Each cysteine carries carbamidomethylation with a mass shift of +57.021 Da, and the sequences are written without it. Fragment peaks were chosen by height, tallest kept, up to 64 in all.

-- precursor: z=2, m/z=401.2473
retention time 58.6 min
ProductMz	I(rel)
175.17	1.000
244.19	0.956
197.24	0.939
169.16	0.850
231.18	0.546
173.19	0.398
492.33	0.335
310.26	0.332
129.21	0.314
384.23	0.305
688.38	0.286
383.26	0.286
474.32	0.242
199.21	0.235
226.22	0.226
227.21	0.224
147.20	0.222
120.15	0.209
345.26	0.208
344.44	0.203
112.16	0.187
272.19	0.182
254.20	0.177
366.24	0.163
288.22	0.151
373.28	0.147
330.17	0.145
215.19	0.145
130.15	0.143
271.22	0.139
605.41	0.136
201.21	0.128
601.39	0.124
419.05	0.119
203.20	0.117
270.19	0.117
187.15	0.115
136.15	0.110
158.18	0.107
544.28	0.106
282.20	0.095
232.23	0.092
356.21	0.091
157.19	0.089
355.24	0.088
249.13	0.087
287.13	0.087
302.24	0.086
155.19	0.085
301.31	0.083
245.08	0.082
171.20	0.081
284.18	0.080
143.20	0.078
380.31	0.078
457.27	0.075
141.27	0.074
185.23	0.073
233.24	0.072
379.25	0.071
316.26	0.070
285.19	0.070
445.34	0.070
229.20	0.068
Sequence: none found
Observed mass: 800.480 Da

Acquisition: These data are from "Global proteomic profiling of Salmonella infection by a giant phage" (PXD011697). Sample species: Salmonella phage SPN3US. Cells pelleted, boiled in SDS buffer, separated on 12% SDS-PAGE, each lane cut into six slices, reduced (TCEP), alkylated (iodoacetamide), trypsin digested in gel; HPLC-ESI-MS/MS on Orbitrap Fusion Lumos. Digestion: trypsin. Spectra were acquired on Orbitrap Fusion Lumos. Low-resolution MS/MS; allow 0.5 m/z on fragment masses.